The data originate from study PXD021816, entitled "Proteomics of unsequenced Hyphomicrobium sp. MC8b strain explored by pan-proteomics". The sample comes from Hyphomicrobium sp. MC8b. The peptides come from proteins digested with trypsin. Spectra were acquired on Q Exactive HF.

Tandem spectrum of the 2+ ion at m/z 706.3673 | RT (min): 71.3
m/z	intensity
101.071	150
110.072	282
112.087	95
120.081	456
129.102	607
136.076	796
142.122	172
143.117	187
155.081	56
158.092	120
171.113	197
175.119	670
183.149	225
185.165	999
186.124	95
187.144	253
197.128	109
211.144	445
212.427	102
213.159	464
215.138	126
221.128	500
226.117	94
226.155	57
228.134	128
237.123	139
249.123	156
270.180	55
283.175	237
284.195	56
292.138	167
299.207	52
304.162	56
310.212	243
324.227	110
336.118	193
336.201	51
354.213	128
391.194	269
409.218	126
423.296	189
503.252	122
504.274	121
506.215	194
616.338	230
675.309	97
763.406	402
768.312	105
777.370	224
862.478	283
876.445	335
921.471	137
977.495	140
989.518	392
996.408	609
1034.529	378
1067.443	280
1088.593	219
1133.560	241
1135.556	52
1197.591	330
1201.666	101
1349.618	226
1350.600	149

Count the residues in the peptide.
The peptide has 12 residues.

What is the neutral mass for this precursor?
(m/z − 1.00728) × 2 = 1410.720 Da.

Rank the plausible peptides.
LTYGDVFLQAER - 0.99

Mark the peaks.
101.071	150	Imm-Q
110.072	282	?
112.087	95	Imm-R-NH3
120.081	456	Imm-F
129.102	607	?
136.076	796	Imm-Y
142.122	172	?
143.117	187	?
155.081	56	?
158.092	120	y1-NH3
171.113	197	?
175.119	670	y1
183.149	225	?
185.165	999	?
186.124	95	?
187.144	253	a2
197.128	109	b2-H2O
211.144	445	?
212.427	102	?
213.159	464	?
215.138	126	b2
221.128	500	?
226.117	94	?
226.155	57	?
228.134	128	?
237.123	139	?
249.123	156	?
270.180	55	?
283.175	237	?
284.195	56	?
292.138	167	?
299.207	52	?
304.162	56	y2
310.212	243	?
324.227	110	?
336.118	193	int(YGD)
336.201	51	?
354.213	128	?
391.194	269	?
409.218	126	?
423.296	189	?
503.252	122	y4
504.274	121	?
506.215	194	?
616.338	230	y5
675.309	97	?
763.406	402	y6
768.312	105	?
777.370	224	?
862.478	283	y7
876.445	335	?
921.471	137	?
977.495	140	y8
989.518	392	?
996.408	609	?
1034.529	378	y9
1067.443	280	?
1088.593	219	?
1133.560	241	?
1135.556	52	?
1197.591	330	y10
1201.666	101	?
1349.618	226	?
1350.600	149	?

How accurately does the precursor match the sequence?
Computed m/z 706.3644, giving +4.0 ppm error.

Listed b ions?
b2.

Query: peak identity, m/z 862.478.
mz=862.478; ion=y7; description=the last 7 residues (VFLQAER), charge 1+

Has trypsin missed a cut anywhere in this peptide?
Count: 0.